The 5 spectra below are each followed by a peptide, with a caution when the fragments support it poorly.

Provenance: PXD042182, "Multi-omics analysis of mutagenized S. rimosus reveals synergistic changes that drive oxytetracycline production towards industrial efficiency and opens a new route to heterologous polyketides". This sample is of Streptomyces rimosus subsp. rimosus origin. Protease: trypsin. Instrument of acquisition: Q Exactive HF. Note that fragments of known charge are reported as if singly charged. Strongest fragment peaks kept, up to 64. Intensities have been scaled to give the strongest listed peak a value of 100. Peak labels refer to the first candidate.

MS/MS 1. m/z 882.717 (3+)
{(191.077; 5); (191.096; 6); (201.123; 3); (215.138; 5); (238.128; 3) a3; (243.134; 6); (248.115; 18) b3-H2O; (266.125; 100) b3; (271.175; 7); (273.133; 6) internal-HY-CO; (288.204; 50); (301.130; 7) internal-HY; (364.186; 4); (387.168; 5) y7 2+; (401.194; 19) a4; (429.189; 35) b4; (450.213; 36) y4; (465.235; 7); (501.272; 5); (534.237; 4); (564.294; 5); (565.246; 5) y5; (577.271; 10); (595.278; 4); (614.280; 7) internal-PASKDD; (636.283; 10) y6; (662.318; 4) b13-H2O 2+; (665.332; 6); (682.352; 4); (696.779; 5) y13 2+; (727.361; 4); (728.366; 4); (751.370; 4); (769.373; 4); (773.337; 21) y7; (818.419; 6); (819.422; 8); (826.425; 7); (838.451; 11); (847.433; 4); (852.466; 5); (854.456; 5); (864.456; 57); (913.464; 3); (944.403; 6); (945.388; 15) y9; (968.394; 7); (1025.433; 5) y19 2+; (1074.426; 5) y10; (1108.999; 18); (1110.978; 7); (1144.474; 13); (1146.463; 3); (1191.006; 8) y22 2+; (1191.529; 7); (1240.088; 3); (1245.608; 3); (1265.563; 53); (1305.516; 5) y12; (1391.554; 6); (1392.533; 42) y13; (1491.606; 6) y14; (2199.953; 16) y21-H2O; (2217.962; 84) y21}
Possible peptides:
1. GAHYPASKDDLVSC(+57.02)AEGN(+0.98)HADSGMR - 98%
PTMs: carbamidomethylation on C14 and deamidation on N18
Protein match: DUF2795 domain-containing protein (SRIMR7_08380, A0ABY3YW40)
Observed mass: 2645.129 Da

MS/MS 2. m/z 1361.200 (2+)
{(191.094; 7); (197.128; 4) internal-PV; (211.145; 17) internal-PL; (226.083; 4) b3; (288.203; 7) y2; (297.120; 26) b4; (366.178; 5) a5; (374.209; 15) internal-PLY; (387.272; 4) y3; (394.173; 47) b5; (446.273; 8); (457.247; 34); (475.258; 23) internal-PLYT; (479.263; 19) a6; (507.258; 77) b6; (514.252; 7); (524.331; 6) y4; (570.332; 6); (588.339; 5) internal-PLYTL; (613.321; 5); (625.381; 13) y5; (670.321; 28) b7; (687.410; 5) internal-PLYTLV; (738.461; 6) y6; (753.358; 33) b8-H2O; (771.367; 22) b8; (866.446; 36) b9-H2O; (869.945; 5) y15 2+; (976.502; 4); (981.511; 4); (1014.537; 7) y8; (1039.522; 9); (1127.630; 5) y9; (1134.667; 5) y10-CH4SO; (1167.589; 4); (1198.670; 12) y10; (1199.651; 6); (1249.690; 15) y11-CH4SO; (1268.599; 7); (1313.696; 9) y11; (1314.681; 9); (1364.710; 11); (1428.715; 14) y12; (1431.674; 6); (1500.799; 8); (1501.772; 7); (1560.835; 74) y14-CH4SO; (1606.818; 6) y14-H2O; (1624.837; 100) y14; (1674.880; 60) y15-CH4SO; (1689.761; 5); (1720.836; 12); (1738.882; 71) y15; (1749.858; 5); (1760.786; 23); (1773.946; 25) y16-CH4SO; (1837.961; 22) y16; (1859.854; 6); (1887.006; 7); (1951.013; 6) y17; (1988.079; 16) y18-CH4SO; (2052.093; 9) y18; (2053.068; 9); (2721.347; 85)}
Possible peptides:
1. AN(-17.03)GAPLYTLVNPVDDALM(+15.99)EITHVLR - 70%
Observed mass: 2720.385 Da

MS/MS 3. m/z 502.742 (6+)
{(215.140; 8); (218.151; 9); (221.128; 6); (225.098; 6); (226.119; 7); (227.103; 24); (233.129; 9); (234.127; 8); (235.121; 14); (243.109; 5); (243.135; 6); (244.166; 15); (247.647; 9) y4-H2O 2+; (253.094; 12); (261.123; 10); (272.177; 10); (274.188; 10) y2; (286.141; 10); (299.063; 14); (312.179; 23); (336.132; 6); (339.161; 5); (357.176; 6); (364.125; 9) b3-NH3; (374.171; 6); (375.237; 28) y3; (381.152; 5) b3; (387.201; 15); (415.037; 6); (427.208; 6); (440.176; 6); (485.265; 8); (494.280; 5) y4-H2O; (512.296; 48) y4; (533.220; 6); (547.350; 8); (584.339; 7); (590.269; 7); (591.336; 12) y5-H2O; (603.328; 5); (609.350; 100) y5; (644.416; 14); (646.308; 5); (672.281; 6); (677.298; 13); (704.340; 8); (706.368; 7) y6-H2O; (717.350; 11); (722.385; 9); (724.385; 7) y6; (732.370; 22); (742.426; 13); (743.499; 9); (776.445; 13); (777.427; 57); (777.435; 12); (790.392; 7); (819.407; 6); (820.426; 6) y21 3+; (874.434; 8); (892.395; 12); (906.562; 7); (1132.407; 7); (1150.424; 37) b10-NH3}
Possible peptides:
1. QDHN(+0.98)GFSHQDPGFVDHILNKDPHTVR - 80%
Observed mass: 3010.408 Da

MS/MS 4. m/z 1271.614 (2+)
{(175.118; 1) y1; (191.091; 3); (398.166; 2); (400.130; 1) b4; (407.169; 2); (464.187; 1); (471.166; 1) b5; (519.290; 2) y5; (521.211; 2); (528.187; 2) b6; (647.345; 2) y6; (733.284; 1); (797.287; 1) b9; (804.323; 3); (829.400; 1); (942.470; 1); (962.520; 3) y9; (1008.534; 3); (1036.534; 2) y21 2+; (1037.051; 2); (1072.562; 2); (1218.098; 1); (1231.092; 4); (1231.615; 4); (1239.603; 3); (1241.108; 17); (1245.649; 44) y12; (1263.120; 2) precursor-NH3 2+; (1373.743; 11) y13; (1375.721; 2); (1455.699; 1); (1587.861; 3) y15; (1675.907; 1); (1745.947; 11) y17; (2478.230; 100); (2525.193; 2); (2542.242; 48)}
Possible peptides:
1. C(+57.02)GAQ(-17.03)AGGPDASTIKPGETTIQGSVTR - 40%
Observed mass: 2541.213 Da

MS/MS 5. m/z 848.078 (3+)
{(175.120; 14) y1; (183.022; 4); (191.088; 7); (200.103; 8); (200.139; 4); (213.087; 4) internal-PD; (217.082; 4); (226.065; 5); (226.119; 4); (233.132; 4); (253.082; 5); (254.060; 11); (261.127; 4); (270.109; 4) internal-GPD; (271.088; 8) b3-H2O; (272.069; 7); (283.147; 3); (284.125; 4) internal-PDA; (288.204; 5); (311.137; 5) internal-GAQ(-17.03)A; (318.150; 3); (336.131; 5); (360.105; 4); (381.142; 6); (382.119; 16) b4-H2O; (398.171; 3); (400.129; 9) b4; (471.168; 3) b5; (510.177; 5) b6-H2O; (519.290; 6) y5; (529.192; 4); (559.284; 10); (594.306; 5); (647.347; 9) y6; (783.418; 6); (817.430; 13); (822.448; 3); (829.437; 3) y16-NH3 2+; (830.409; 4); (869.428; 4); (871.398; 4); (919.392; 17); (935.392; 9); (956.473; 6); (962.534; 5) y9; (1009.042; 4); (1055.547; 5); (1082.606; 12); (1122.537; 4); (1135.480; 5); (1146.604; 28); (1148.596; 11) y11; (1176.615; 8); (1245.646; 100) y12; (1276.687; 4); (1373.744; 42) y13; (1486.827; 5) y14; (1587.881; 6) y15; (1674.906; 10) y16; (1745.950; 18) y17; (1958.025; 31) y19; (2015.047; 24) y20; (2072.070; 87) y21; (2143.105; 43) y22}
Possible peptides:
1. C(+57.02)GAQ(-17.03)AGGPDASTIKPGETTIQGSVTR - 55%
Observed mass: 2541.212 Da